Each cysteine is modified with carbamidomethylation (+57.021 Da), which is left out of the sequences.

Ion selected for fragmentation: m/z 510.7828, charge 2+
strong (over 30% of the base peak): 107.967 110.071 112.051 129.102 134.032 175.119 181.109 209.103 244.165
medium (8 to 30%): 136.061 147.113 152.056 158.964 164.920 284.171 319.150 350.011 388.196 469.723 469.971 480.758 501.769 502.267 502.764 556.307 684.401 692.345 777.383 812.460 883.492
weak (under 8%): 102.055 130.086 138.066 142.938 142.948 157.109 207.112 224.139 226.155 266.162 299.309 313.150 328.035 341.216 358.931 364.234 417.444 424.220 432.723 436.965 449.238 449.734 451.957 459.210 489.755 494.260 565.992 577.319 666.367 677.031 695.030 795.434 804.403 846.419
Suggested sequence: HAQKPSQPK - 99%
Bond coverage: 6 of 8
Source protein: Probable RNA-binding protein 19 (RBM19, Q9Y4C8)
Residues: 92-100
Observed mass: 1019.551 Da
Peak annotations: 110.07: H immonium, 129.10: y1-H2O, 130.09: y1-NH3, 147.11: y1, 181.11: a2, 209.10: b2, 226.16: y2-H2O, 244.17: y2, 313.15: int(PSQ), 319.15: b3-H2O, 502.27: precursor-NH3²⁺, 556.31: y5, 684.40: y6, 795.43: y7-NH3, 812.46: y7, 883.49: y8

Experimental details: The sample was sourced from Homo sapiens. Conditions of this sample: run type: fraction series; strain: HCCLM3; material: cells; health: hepatocellular carcinoma; method: Q Exactive, data-dependent LC-MS/MS. Fragmentation by HCD.